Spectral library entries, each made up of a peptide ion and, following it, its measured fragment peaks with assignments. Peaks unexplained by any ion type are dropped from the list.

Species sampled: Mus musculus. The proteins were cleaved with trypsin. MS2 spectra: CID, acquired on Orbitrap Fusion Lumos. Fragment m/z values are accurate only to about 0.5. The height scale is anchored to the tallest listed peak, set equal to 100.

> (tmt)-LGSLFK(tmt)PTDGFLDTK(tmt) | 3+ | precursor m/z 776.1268
#1 (376.15, 15) (y1)
#2 (477.41, 42) (y2)
#3 (552.97, 27) (b6++)
#4 (600.33, 7) (b4)
#5 (651.94, 8) (b8++)
#6 (709.42, 100) (b9++)
#7 (747.58, 10) (b5)
#8 (868.10, 7) (b12++)
#9 (909.44, 55) (y6)
#10 (910.63, 6) (y6 isotope)
#11 (920.42, 10) (y12++)
#12 (925.50, 48) (b13++)
#13 (1104.58, 17) (b6)
#14 (1222.70, 9) (y9)
Assignment confidence: 0.99

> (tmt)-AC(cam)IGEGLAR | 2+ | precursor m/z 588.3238
#1 (175.14, 11) (y1)
#2 (301.22, 19) (b1)
#3 (416.22, 90) (y4)
#4 (433.17, 20) (a2)
#5 (461.26, 31) (b2)
#6 (574.15, 35) (b3)
#7 (575.24, 16) (b3 isotope)
#8 (602.36, 33) (y6)
#9 (631.22, 42) (b4)
#10 (715.27, 27) (y7)
#11 (732.26, 13) (a5)
#12 (760.28, 100) (b5)
#13 (817.25, 63) (b6)
#14 (818.07, 6) (b6 isotope)
#15 (875.33, 40) (y8)
#16 (876.51, 10) (y8 isotope)
#17 (930.45, 70) (b7)
#18 (1001.46, 60) (b8)
Assignment confidence: 0.99

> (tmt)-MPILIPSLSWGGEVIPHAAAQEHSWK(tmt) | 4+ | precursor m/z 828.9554
#1 (562.34, 10) (y2)
#2 (571.22, 13) (b3)
#3 (628.91, 7) (y9++)
#4 (630.44, 9) (y15+++)
#5 (649.31, 11) (y3)
#6 (684.26, 17) (b4)
#7 (746.24, 95) (y11++)
#8 (786.45, 9) (y4)
#9 (797.37, 100) (b5)
#10 (798.42, 63) (b5 isotope)
#11 (802.33, 28) (y12++)
#12 (851.76, 8) (y13++)
#13 (945.20, 53) (y15++)
#14 (973.57, 64) (y16++)
#15 (1096.57, 7) (y7-H2O)
#16 (1110.52, 37) (y18++)
#17 (1258.73, 8) (y21++)
Assignment confidence: 0.99

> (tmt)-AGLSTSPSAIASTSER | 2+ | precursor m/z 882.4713
#1 (301.11, 25) (b1)
#2 (358.31, 30) (b2)
#3 (443.28, 29) (a3)
#4 (471.24, 31) (b3)
#5 (558.15, 22) (b4)
#6 (631.39, 20) (a5)
#7 (641.38, 27) (b5-H2O)
#8 (650.25, 30) (y6)
#9 (746.33, 76) (b6)
#10 (747.43, 29) (b6 isotope)
#11 (834.66, 25) (y8)
#12 (873.89, 100) (prec-H2O++)
#13 (1001.30, 24) (b9 or y10-NH3)
#14 (1018.44, 27) (y10)
#15 (1114.41, 25) (b10)
#16 (1206.60, 23) (y12)
#17 (1293.42, 25) (y13)
Assignment confidence: 0.99